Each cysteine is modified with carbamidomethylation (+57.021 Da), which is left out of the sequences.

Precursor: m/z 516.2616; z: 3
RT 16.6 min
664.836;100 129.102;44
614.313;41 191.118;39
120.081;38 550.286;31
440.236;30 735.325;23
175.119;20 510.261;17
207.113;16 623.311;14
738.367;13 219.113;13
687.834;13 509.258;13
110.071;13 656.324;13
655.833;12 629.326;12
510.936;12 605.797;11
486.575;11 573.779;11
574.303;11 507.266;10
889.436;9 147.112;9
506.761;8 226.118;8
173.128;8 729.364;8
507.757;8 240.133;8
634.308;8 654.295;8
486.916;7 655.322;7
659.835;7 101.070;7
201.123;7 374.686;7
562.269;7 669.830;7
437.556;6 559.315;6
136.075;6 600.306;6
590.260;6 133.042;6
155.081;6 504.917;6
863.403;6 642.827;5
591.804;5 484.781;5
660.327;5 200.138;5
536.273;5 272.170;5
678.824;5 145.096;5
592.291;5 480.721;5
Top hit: AFTQSSRLTDHQR
Certainty: 0.99
PTMs: none
Elemental formula: C64H103N23O22
Monoisotopic mass: 1545.7648 Da
Intensity explained: 49%
Order not shown by the fragments: S5-D10, H11-Q12
Identified fragments:
ion	m/z
y1	175.119
y3	440.236
y9(2+)	550.286
y10(2+)	614.313
y11(2+)	664.836
y12(2+)	738.367
b2	219.113
y10-17(2+)	605.797
y11-18(2+)	655.833
y11-17(2+)	656.324
y12-18(2+)	729.364
a2	191.118
parent-18(3+)	510.261
imm(Q)	101.070
imm(H)	110.071
imm(F)	120.081

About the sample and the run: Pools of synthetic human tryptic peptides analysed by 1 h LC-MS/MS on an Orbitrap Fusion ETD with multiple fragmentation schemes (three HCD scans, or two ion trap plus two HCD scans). Conditions of this sample: run type: standard. Fragmentation: HCD. Sample: chemically synthesised peptides.